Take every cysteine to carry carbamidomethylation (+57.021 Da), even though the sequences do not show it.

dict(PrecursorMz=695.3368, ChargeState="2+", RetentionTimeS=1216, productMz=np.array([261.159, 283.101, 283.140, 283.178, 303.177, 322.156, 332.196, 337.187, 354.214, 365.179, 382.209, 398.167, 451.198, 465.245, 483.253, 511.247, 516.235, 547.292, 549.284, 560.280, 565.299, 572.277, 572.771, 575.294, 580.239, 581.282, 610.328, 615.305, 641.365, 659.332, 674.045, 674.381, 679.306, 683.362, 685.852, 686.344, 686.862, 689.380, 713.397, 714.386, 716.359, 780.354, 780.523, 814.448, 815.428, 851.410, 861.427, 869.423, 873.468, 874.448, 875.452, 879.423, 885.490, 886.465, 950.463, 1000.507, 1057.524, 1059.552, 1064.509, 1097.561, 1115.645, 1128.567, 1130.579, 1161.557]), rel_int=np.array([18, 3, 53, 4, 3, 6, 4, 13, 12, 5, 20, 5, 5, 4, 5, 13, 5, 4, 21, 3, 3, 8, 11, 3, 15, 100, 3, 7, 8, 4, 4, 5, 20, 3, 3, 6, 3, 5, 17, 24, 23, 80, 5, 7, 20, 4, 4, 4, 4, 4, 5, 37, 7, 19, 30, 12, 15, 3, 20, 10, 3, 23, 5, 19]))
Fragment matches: 322.156 = y2 +M(+15.99)R | 451.198 = y3 +E | 580.239 = y4 +E | 679.306 = y5 +V | 780.354 = y6 +T | 879.423 = y7 +V | 950.463 = y8 +A | 1064.509 = y9 +N | 1161.557 = y10 +P | 581.282 = y10^2 | 511.247 = b5 | 610.328 = b6 +V | 615.305 = y5-CH4SO | 716.359 = y6-CH4SO | 815.428 = y7-CH4SO | 886.465 = y8-CH4SO | 1000.507 = y9-CH4SO | 1097.561 = y10-CH4SO | 549.284 = y10-CH4SO^2 | 572.277 = y10-H2O^2 | 572.771 = y10-NH3^2 | 483.253 = a5 | 283.140 = PNA internal | 382.209 = PNAV internal
Putative IDs: {"DLPNAVTVEEM(+15.99)R": "firm, 99%"}
Molecular formula: C57H96N16O22S
Theoretical neutral mass: 1388.6606 Da
Share of listed intensity explained: 68%
Cleavages seen: 9 of 11
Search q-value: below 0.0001
From protein: Mutual gliding-motility protein MglA (mglA, Q1DB04)
Position in protein: 144-155
Species: Myxococcus xanthus
Residues whose order the peaks leave open: D1-L2, M11-R12

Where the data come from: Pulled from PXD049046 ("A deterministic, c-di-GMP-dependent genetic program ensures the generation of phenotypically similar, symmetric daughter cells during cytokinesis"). The sample was sourced from Myxococcus xanthus. Experimental condition: material: cells; treatment: biotin 100 µM and cephalexin 35 µg/ml; time: 4 h; medium: 1% CTT liquid medium; extract: streptavidin enrichment of biotinylated proteins, on-bead tryptic digest. Digest: trypsin. MS2 spectra: HCD, acquired on Orbitrap Exploris 480.